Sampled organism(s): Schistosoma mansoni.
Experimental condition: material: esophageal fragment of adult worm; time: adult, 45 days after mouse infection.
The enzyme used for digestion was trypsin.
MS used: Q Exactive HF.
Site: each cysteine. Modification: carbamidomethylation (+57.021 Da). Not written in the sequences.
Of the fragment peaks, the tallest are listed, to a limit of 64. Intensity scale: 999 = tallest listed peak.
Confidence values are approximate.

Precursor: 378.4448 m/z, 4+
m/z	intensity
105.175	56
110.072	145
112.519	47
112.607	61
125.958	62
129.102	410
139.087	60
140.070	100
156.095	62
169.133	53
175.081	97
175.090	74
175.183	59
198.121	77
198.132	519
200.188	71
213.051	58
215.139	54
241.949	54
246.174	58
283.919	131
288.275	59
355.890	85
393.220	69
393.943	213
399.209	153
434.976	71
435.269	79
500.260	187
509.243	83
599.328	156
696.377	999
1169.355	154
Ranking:
- IETNDNKPVTHSR, probable, 90%
Modifications: none
Chemical formula: C62H103N21O23
Monoisotopic mass: 1509.7536 Da
Share of listed intensity explained: 37%
Bond coverage: 4 of 12
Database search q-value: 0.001
Protein: YTH domain-containing protein (G4VB52)
Residues: 672-684
Precursor neutral mass: 1509.750 Da
Annotated peaks:
696.377 → y6
500.260 → y4
599.328 → y5
399.209 → y3
110.072 → H immonium
215.139 → a2